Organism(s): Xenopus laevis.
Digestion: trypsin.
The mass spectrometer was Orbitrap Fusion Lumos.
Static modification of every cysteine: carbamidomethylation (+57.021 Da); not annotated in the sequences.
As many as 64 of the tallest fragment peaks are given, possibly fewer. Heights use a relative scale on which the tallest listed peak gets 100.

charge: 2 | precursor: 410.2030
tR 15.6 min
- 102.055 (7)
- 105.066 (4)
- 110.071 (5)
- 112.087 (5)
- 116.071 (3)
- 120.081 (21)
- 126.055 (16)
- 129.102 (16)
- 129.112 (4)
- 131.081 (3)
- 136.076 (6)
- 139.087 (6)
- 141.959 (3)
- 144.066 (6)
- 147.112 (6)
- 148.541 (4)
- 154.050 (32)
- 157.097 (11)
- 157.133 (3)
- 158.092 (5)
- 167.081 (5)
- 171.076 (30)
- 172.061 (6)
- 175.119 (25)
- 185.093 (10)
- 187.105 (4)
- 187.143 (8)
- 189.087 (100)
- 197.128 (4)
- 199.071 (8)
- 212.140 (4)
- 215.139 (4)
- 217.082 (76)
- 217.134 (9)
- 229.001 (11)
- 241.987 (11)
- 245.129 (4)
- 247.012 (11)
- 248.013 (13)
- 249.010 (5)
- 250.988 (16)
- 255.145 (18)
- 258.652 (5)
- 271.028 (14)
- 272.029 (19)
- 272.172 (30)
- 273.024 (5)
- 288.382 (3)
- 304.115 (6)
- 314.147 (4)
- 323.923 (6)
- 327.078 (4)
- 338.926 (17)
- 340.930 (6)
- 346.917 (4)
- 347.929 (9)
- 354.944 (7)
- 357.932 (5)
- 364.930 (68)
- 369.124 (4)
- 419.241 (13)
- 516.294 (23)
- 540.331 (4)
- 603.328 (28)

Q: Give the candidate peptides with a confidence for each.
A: {"SESPFPR": "95%"}

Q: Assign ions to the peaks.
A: y1 175.119; y2 272.172; y3 419.241; y4 516.294; y4++ 258.652; y5 603.328; b2 217.082; b3 304.115; y1-NH3 158.092; y2-NH3 255.145; b2-H2O 199.071; a2 189.087; internal-SP-CO 157.097; internal-SP-H2O 167.081; internal-SP 185.093; internal-PF-CO 217.134; internal-PF 245.129; E immonium 102.055; R-NH3 immonium 112.087; F immonium 120.081; R immonium 129.112

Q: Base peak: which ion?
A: Ion: a2. m/z: 189.087. Corresponds to the first 2 residues (SE), charge 1+, minus CO.

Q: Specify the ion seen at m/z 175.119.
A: The peak at m/z 175.119 belongs to y1, i.e. the last residue (R), charge 1+.

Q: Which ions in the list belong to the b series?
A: b2 and b3.